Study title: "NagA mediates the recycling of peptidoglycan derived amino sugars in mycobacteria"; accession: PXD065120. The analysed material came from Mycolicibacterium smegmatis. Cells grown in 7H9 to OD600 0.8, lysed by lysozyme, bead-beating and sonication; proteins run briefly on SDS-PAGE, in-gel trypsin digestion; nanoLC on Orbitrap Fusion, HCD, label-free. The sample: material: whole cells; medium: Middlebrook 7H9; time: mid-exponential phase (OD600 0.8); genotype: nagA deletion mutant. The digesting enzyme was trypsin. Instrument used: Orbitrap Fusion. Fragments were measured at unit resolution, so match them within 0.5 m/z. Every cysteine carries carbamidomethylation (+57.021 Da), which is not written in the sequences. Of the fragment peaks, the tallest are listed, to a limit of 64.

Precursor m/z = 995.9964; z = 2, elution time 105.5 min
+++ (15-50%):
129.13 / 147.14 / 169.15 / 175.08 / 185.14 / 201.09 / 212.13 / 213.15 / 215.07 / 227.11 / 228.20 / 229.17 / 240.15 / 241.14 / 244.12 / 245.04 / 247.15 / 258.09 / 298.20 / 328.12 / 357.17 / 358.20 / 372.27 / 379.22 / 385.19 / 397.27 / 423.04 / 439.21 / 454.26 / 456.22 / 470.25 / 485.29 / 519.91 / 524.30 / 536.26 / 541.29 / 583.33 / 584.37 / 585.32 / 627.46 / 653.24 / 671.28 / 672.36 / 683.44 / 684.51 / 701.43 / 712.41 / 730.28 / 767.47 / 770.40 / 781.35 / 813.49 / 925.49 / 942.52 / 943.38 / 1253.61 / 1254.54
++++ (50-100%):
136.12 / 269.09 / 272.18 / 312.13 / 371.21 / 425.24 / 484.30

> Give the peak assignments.
y2 269.09, y3 397.27, b2 213.15, b3 328.12, b4 385.19, b5 484.30, b6 583.33, b7 684.51, b8 813.49, b9 942.52, b12 1253.61, y3-18 379.22, a2 185.14, a4 357.17, Y immonium 136.12, b5 isotope 485.29, b6 isotope 584.37, b12 isotope 1254.54

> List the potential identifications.
IVDGVVTEEPVDIVEQYS
Est. probability: 99%

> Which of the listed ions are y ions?
y2 and y3.

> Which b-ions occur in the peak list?
b2, b3, b4, b5, b6, b7, b8, b9 and b12.

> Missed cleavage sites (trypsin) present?
No, none.

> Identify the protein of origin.
CysO-cysteine peptidase (MSMEI_4780, I7FR33), residues 121 to 138.